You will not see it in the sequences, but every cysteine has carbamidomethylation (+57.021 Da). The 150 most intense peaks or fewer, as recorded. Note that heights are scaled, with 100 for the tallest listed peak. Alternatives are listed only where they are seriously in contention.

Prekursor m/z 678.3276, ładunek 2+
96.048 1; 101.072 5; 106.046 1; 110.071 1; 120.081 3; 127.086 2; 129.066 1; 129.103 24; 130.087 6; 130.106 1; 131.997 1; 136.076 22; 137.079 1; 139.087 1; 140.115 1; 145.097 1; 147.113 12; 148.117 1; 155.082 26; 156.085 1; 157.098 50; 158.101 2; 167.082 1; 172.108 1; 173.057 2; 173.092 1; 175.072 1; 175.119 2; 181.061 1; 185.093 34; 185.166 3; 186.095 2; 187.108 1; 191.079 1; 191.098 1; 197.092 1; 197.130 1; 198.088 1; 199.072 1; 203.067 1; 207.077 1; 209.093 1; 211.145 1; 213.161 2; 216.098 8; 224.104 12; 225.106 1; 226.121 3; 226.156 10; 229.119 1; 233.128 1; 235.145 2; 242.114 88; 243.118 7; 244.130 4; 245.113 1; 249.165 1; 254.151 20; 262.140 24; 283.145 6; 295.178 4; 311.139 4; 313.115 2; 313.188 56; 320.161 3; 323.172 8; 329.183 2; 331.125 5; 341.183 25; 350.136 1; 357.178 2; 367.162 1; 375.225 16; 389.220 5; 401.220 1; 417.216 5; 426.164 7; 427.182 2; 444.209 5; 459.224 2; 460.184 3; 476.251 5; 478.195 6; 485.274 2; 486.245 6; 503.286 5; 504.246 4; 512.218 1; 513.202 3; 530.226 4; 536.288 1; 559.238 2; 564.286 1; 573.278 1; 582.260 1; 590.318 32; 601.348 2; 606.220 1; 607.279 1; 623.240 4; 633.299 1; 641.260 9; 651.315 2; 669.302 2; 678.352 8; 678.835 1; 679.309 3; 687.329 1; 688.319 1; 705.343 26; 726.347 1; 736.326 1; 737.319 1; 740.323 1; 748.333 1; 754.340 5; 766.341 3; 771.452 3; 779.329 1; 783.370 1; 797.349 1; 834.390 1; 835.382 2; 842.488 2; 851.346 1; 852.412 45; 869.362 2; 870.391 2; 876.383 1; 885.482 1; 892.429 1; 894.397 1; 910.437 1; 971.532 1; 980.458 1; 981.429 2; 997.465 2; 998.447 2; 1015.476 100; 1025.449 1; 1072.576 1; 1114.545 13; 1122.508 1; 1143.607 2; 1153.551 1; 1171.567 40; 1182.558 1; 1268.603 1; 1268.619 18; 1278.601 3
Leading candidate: SPGVYFDSQIDK
Match confidence: 99%
Molecular formula: C61H90N14O21
Cleavages seen: 11 of 11
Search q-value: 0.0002
Source protein: DNA-directed RNA polymerase subunit beta (rpoB, A0ABY3Z409)
Location: 170-181
Ions assigned: [(101.072, "imm(Q)"), (120.081, "imm(F)"), (127.086, "PG-CO internal"), (129.103, "y1-H2O"), (130.087, "y1-NH3"), (130.106, "y1-H2O 13C"), (136.076, "imm(Y)"), (137.079, "imm(Y) 13C"), (147.113, "y1"), (148.117, "y1 13C"), (155.082, "PG internal"), (156.085, "PG internal 13C"), (157.098, "a2"), (158.101, "a2 13C"), (167.082, "b2-H2O"), (175.072, "DS-CO internal"), (185.093, "b2"), (186.095, "b2 13C"), (198.088, "SQ-H2O internal"), (203.067, "DS internal"), (216.098, "SQ internal"), (224.104, "b3-H2O"), (225.106, "b3-H2O 13C"), (229.119, "ID internal"), (242.114, "b3"), (243.118, "b3 13C"), (244.130, "y2-H2O"), (245.113, "y2-NH3"), (254.151, "PGV internal"), (262.140, "y2"), (283.145, "YF-CO internal"), (311.139, "YF internal"), (313.115, "DSQ-H2O internal"), (313.188, "a4"), (320.161, "GVY internal"), (323.172, "b4-H2O"), (329.183, "SQI internal"), (331.125, "DSQ internal"), (341.183, "b4"), (350.136, "FDS internal"), (357.178, "QID internal"), (375.225, "y3"), (417.216, "PGVY internal"), (426.164, "YFD internal"), (444.209, "DSQI internal"), (476.251, "a5"), (478.195, "FDSQ internal"), (485.274, "y4-H2O"), (503.286, "y4"), (504.246, "b5"), (513.202, "YFDS internal"), (564.286, "PGVYF internal"), (590.318, "y5"), (633.299, "b6-H2O"), (651.315, "b6"), (679.309, "PGVYFD internal"), (687.329, "y6-H2O"), (688.319, "y6-NH3"), (705.343, "y6"), (748.333, "b7-H2O"), (766.341, "b7"), (835.382, "y7-NH3"), (852.412, "y7"), (981.429, "b9"), (997.465, "y8-H2O"), (998.447, "y8-NH3"), (1015.476, "y8"), (1114.545, "y9"), (1153.551, "y10-H2O"), (1171.567, "y10"), (1268.619, "y11")]

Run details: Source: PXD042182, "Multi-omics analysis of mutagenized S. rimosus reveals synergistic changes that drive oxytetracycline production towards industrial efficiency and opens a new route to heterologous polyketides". Organism(s): Streptomyces rimosus subsp. rimosus. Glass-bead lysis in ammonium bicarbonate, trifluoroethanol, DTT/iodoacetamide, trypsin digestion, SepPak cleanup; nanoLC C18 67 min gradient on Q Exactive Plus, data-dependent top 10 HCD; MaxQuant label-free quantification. Experimental condition: material: cells. Digestion of the proteins employed trypsin. Peaks come from MaxQuant's processed lists, in which most multiply charged fragments are given as 1+.